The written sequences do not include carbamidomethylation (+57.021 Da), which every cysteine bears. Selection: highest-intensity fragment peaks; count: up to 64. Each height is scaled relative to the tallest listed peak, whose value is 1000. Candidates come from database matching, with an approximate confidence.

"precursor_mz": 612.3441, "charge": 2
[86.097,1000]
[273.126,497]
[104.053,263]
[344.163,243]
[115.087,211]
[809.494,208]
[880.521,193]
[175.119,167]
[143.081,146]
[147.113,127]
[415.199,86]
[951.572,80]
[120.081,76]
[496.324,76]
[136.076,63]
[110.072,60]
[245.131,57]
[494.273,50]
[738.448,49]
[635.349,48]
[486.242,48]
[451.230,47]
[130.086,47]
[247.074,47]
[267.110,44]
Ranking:
#1 QSGAAPPDVLLR (prob. 90%)
PTMs: none
Elemental formula: C53H90N16O17
Theoretical neutral mass: 1222.6670 Da
Backbone bonds with an ion: 4 of 11
Precursor neutral mass: 1222.674 Da
Residues the ladder does not order: Q1-G3, P6-L11
Marked peaks: 86.10 [imm L/I], 115.09 [internal AA-CO], 143.08 [internal AA], 175.12 [y1], 273.13 [b3], 344.16 [b4], 415.20 [b5], 809.49 [y7], 880.52 [y8], 951.57 [y9]

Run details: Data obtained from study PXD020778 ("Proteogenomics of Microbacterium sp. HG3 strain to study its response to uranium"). Organism: Microbacterium sp. Digestion enzyme: trypsin. For these measurements the instrument was Q Exactive HF.